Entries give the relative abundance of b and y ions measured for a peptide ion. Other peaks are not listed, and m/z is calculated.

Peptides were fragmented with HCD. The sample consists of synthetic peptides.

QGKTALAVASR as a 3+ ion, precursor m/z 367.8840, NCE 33
175.119[0.40] y1,
186.087[0.02] b2,
216.632[0.03] y4++,
262.151[0.21] y2,
314.182[0.03] b3,
333.188[1.00] y3,
415.230[0.04] b4,
432.257[0.66] y4,
486.267[0.07] b5,
503.294[0.57] y5,
599.351[0.03] b6,
616.378[0.06] y6,
670.388[0.03] b7,
687.415[0.05] y7,
788.462[0.04] y8

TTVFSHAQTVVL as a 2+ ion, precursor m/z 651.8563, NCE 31
132.102[0.26] y1,
203.103[0.39] b2,
231.170[0.81] y2,
302.171[0.07] b3,
436.717[0.11] b8++,
487.241[0.31] b9++,
536.775[0.06] b10++,
673.330[0.18] b6,
744.367[0.33] b7,
872.426[0.54] b8,
973.474[1.00] b9,
1001.541[0.07] y9,
1072.542[0.59] b10,
1100.610[0.04] y10,
1171.611[0.13] b11

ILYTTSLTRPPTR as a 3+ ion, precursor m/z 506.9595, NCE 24
227.175[0.11] b2,
464.272[0.01] y8++,
514.796[0.05] y9++,
565.320[0.14] y10++,
646.852[1.00] y11++,
703.394[0.18] y12++

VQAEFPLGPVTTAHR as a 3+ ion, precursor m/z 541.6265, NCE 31
175.119[0.11] y1,
228.134[0.41] b2,
293.159[0.04] y5++,
299.171[0.09] b3,
312.178[0.05] y2,
383.215[0.09] y3,
391.219[0.23] y7++,
419.730[0.32] y8++,
428.214[0.07] b4,
476.272[0.06] y9++,
484.263[0.19] y4,
524.799[1.00] y10++,
575.282[0.19] b5,
585.310[0.55] y5,
598.333[0.42] y11++,
662.854[0.02] y12++,
672.335[0.06] b6,
684.379[0.15] y6,
698.373[0.11] y13++,
781.432[0.44] y7,
785.419[0.03] b7,
838.453[0.73] y8,
842.441[0.07] b8,
951.537[0.16] y9,
1048.590[0.28] y10,
1195.658[0.03] y11

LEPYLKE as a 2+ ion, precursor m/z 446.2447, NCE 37
148.060[0.11] y1,
243.134[0.32] b2,
276.155[1.00] y2,
325.181[0.20] y5++,
389.239[0.37] y3,
552.303[0.25] y4,
649.356[0.23] y5